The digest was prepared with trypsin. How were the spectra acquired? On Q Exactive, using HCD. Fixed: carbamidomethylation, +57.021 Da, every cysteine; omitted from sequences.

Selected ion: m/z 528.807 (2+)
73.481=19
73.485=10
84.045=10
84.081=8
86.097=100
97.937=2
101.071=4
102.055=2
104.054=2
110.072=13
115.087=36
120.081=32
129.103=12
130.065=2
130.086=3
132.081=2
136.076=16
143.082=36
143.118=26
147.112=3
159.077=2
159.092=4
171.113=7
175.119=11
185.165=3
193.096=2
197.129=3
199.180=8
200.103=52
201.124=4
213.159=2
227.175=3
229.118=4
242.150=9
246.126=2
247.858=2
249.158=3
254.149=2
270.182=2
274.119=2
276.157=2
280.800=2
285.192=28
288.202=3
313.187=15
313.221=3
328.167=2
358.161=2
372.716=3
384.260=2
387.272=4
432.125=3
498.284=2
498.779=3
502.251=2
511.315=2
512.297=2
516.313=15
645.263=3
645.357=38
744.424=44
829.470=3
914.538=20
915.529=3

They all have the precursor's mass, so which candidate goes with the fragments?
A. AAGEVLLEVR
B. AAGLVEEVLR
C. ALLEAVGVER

B, sequence AAGLVEEVLR.

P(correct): 99%
Peak assignments: 84.045 imm(E-18), 86.097 imm(L/I), 102.055 imm(E), 115.087 a2, 143.082 b2, 143.118 int. GL-28, 171.113 int. GL, 175.119 y1, 185.165 int. LV-28, 200.103 b3, 201.124 int. VE-28, 213.159 int. LV, 229.118 int. VE, 242.150 int. AGL, 270.182 int. GLV, 285.192 a4, 288.202 y2, 313.187 b4, 358.161 int. VEE, 372.716 y6^2+, 387.272 y3, 516.313 y4, 645.357 y5, 744.424 y6, 914.538 y8